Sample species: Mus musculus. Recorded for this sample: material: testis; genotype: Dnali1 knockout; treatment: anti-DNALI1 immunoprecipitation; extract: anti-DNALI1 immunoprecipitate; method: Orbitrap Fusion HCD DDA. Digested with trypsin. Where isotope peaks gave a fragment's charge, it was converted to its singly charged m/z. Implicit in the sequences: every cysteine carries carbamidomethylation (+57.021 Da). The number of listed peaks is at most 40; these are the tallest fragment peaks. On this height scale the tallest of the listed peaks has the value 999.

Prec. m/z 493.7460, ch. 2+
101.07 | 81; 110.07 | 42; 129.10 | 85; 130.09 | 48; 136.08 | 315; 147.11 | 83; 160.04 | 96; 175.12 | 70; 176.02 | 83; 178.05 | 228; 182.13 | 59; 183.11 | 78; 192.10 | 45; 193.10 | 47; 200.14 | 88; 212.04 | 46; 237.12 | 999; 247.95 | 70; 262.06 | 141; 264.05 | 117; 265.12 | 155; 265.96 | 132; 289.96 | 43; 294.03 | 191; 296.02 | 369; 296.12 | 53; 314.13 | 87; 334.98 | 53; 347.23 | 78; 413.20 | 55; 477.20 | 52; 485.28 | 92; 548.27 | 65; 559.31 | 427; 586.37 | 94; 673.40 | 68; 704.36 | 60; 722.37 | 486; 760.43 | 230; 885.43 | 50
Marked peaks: {"147.11": "y(1)", "347.23": "y(3)", "559.31": "y(5)", "722.37": "y(6)", "885.43": "y(7)", "265.12": "b(2)", "129.10": "y(1)-H2O", "130.09": "y(1)-NH3", "704.36": "y(6)-H2O", "237.12": "a(2)", "296.12": "PDT-H2O internal", "314.13": "PDT internal", "413.20": "PDTV internal", "477.20": "YPDT internal", "136.08": "imm(Y)"}
Sequence: TYYPDTVK - very high
Modified residues: none | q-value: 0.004 | Observed mass: 985.477 Da | Specificity: one end was not made by the enzyme